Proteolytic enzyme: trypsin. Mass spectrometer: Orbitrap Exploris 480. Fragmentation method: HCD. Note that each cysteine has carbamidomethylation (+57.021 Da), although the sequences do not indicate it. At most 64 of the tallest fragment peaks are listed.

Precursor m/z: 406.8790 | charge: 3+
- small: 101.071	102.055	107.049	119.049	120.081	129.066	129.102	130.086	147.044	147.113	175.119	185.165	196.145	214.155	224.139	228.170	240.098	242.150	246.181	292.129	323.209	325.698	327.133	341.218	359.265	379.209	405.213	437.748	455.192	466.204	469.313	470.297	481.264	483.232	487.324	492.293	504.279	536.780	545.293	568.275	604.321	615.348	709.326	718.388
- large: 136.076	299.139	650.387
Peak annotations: {"175.119": "y1", "379.209": "y3", "492.293": "y4", "718.388": "y6", "437.748": "y7(2+)", "481.264": "y8(2+)", "545.293": "y9(2+)", "536.780": "y9-17(2+)", "240.098": "b2-18", "327.133": "b3-18", "483.232": "b4-18", "709.326": "b6-18", "102.055": "a1", "101.071": "immonium Q", "120.081": "immonium F"}
Best candidate: EQSRPELGFR
Match confidence: 90%
Close rivals: none
PTMs: none
Elemental formula: C52H83N17O17
Theoretical neutral mass: 1217.6153 Da
Mass error: -0.1 ppm
Bond coverage: 7 of 9
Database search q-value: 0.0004
Measured neutral mass: 1217.615 Da
Order taken from the database: P5-E6, G8-F9